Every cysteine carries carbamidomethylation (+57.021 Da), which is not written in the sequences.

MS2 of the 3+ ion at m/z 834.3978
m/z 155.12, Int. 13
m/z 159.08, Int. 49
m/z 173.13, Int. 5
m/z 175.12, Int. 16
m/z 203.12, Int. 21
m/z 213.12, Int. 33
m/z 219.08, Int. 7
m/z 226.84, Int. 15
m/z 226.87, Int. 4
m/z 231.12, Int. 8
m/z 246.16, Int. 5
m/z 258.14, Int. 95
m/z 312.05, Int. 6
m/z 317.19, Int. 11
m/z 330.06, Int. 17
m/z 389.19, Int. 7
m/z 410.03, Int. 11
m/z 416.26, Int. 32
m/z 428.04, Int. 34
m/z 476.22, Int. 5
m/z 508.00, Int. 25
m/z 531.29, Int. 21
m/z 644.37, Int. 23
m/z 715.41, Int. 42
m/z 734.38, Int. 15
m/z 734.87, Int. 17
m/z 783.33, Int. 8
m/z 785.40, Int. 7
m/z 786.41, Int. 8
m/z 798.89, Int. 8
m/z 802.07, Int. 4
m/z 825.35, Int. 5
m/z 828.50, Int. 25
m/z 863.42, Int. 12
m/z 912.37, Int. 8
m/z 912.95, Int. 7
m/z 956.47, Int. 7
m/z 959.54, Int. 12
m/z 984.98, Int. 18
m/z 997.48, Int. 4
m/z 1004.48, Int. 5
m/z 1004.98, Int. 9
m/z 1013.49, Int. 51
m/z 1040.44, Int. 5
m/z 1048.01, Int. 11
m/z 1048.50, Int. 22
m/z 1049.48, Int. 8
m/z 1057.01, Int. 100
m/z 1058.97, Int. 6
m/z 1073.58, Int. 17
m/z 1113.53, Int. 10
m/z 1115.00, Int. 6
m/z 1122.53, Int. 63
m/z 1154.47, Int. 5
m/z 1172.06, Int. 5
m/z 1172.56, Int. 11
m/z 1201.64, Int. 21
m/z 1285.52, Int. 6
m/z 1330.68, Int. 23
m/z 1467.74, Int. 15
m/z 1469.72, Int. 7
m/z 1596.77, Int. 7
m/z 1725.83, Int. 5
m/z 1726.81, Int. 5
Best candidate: SAVMSGGSVEEHEQNMLALDVAAR (firm, 99%)
Mods: none
Monoisotopic mass: 2500.1686 Da
Error: +1.2 ppm
Cleavages seen: 22 of 23
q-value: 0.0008
Precursor neutral mass: 2500.172 Da
Residues the ladder does not order: S1-A2
Peak identities: 175.12 -> y1 | 246.16 -> y2 | 317.19 -> y3 | 416.26 -> y4 | 531.29 -> y5 | 644.37 -> y6 | 715.41 -> y7 | 828.50 -> y8 | 959.54 -> y9 | 1073.58 -> y10 | 1201.64 -> y11 | 1330.68 -> y12 | 1467.74 -> y13 | 734.38 -> y13 2+ | 1596.77 -> y14 | 798.89 -> y14 2+ | 1725.83 -> y15 | 863.42 -> y15 2+ | 912.95 -> y16 2+ | 956.47 -> y17 2+ | 984.98 -> y18 2+ | 1013.49 -> y19 2+ | 1057.01 -> y20 2+ | 1122.53 -> y21 2+ | 1172.06 -> y22 2+ | 159.08 -> b2 | 258.14 -> b3 | 389.19 -> b4 | 476.22 -> b5 | 1004.48 -> y19-H2O 2+ | 1004.98 -> y19-NH3 2+ | 1048.01 -> y20-H2O 2+ | 1048.50 -> y20-NH3 2+ | 1113.53 -> y21-H2O 2+ | 203.12 -> internal-VM-CO | 219.08 -> internal-MS | 231.12 -> internal-VM | 734.87 -> y13 2+ 13C | 1172.56 -> y22 2+ 13C

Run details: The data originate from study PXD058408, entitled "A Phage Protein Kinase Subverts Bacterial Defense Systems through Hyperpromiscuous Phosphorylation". Sample species: Escherichia coli. Recorded for this sample: material: cells. The digestion used trypsin. Fragmented using HCD.